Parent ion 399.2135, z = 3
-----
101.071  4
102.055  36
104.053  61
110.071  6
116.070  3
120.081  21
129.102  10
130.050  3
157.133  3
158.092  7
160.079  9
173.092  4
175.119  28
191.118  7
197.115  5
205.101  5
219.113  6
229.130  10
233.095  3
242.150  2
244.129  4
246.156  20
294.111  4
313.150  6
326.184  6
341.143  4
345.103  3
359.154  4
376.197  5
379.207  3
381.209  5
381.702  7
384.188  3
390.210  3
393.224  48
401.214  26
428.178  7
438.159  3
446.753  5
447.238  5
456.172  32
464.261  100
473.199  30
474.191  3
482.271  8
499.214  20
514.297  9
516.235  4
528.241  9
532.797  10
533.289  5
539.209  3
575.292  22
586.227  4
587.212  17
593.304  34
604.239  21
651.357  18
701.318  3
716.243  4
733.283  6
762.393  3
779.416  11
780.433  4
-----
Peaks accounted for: 101.071 is immonium Q | 102.055 is immonium E | 104.053 is immonium M | 110.071 is immonium H | 158.092 is y1-NH3 | 175.119 is y1 | 205.101 is a2 | 233.095 is b2 | 326.184 is y5²⁺ | 379.207 is int IQH | 381.209 is y6-H2O²⁺ | 381.702 is y6-NH3²⁺ | 384.188 is y3-NH3 | 390.210 is y6²⁺ | 401.214 is y3 | 446.753 is y7²⁺ | 482.271 is y8²⁺ | 514.297 is y4 | 532.797 is y9²⁺ | 651.357 is y5 | 762.393 is y6-NH3 | 779.416 is y6
Proposed peptide: MTAIQHIPER - 99%
PTMs: none
Elemental formula: C51H86N16O15S
Monoisotopic mass: 1194.6179 Da
Mass error: +0.6 ppm
Intensity explained: 34%
Cleavages seen: 8 of 9
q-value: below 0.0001
Observed mass: 1194.619 Da
Residues whose order the peaks leave open: P8-E9
Likely co-fragmented peptide: KDDNMEAFAR (3+, m/z 399.52): 244.129 is b2 | 246.156 is y2 | 359.154 is b3 | 393.224 is y3 | 464.261 is y4 | 473.199 is b4 | 593.304 is y5 | 604.239 is b5 | 733.283 is b6

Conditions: Biological source: Akkermansia muciniphila ATCC BAA-835. Sample conditions: strain: MucT (ATCC BAA-835); material: cells; medium: basal medium; treatment: vehicle control; time: 12 h. The protease used was trypsin. How were the spectra acquired? On Orbitrap Exploris 480, using HCD.